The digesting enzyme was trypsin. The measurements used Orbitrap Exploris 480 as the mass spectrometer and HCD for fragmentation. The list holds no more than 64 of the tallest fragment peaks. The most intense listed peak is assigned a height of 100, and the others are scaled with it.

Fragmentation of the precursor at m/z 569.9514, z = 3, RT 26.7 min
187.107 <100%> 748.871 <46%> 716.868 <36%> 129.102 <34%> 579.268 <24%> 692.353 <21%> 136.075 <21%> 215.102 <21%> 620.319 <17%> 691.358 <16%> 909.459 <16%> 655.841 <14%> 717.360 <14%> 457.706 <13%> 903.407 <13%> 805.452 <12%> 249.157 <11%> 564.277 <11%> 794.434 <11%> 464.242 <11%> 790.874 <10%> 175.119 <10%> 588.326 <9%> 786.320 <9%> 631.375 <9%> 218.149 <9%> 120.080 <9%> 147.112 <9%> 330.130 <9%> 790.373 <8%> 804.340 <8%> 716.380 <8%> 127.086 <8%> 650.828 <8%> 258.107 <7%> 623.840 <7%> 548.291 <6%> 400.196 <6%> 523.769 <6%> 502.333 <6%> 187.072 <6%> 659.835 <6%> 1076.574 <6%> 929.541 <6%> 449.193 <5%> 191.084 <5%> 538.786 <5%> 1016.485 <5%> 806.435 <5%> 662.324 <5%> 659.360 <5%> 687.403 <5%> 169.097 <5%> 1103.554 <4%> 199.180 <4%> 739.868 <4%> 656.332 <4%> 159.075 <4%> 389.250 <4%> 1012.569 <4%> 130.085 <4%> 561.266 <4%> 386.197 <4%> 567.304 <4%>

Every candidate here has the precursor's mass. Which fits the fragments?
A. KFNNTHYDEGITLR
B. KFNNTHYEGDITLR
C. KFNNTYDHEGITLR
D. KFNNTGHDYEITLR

Which one? D, KFNNTGHDYEITLR. b and y ions matched to peaks: 6 for A, 6 for B, 6 for C and 13 for D.

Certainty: almost certain
Fragment matches:
175.119 y1
389.250 y3
502.333 y4
631.375 y5
794.434 y6
909.459 y7
523.769 y8++
1103.554 y9
659.835 y11++
790.373 y13++
662.324 b6
400.196 b7++
457.706 b8++
650.828 y11-H2O++
449.193 b8-NH3++
564.277 precursor-NH3+++
120.080 immonium F
136.075 immonium Y
790.874 y13++ isotope